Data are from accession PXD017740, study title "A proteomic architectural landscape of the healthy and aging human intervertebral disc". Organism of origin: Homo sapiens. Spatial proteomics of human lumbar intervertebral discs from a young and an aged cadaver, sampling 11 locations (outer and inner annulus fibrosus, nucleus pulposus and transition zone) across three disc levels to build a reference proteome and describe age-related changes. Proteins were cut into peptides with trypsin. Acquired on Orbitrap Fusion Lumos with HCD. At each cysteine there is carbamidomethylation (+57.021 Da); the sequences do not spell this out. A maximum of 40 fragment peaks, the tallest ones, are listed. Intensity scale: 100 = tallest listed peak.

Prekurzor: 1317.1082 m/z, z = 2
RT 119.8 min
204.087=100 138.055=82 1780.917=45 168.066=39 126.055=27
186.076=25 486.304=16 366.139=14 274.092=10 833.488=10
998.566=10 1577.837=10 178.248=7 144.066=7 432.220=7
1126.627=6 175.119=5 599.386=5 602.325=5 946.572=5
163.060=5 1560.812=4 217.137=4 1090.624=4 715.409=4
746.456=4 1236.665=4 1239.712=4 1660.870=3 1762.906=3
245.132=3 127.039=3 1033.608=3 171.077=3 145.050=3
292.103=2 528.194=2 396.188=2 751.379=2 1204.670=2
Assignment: MIENGSLSFLPTLR carrying about 1054 Da of N-glycan of unsettled composition, taking the precursor as the M+1 isotope peak (0.90)
Ion assignments: 138.055 -> HexNAc fragment oxonium, 144.066 -> HexNAc fragment oxonium, 168.066 -> HexNAc-2H2O oxonium, 175.119 -> y1, 186.076 -> HexNAc-H2O oxonium, 204.087 -> HexNAc oxonium, 217.137 -> a2, 245.132 -> b2, 366.139 -> HexHexNAc oxonium, 486.304 -> y4, 528.194 -> Hex2HexNAc oxonium, 599.386 -> y5, 746.456 -> y6, 833.488 -> y7, 946.572 -> y8, 1033.608 -> y9, 1090.624 -> y10, 1204.670 -> y11, 1577.837 -> Y0, 1780.917 -> Y1